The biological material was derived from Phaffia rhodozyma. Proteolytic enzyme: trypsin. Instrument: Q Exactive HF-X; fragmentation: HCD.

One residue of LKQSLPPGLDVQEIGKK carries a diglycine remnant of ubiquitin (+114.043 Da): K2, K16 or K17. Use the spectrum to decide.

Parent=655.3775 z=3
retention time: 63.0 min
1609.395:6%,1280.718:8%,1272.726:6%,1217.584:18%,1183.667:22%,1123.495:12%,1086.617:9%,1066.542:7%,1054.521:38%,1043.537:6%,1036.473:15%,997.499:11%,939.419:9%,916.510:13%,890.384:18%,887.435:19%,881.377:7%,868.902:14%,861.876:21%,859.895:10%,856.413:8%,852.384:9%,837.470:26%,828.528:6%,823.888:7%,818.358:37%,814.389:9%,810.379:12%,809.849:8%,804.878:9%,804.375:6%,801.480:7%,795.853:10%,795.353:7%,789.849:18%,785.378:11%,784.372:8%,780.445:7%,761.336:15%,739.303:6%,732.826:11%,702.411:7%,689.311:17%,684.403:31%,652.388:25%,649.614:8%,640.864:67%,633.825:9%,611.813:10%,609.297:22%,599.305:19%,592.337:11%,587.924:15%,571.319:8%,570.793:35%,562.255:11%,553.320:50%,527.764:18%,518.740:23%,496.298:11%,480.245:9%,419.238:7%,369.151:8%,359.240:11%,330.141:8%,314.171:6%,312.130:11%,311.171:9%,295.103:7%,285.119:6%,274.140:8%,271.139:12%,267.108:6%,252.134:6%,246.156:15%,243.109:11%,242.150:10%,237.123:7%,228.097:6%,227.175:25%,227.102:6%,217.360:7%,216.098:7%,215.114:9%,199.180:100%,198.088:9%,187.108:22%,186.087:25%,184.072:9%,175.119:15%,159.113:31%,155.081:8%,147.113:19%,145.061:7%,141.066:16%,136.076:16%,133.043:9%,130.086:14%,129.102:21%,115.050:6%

So it is K2: LK(+114.04)QSLPPGLDVQEIGKK. The ion evidence from y12^2 at 640.864, b5 at 684.403 and y11 at 1183.667 matches a modified K2 and not a modification on K16. Putting the modification on K2 matches y12^2 at 640.864, b5 at 684.403 and y11 at 1183.667; putting it on K17 does not.

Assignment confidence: 99%
Peak labels: 129.102: y1-H2O; 130.086: y1-NH3; 147.113: y1; 571.319: b4; 592.337: y11^2; 640.864: y12^2; 684.403: b5; 702.411: y6; 801.480: y7; 916.510: y8; 1086.617: y10; 1183.667: y11; 1280.718: y12
Apparently also in the isolation window: GGAGSGGGSC(+57.02)YGC(+57.02)GQVGHLAR/3 at m/z 655.62, with 115.050: b2; 175.119: y1; 186.087: b3; 243.109: b4; 246.156: y2; 330.141: b5; 359.240: y3; 496.298: y4; 553.320: y5; 652.388: y6; 780.445: y7; 837.470: y8; 997.499: y9; 1054.521: y10; 1217.584: y11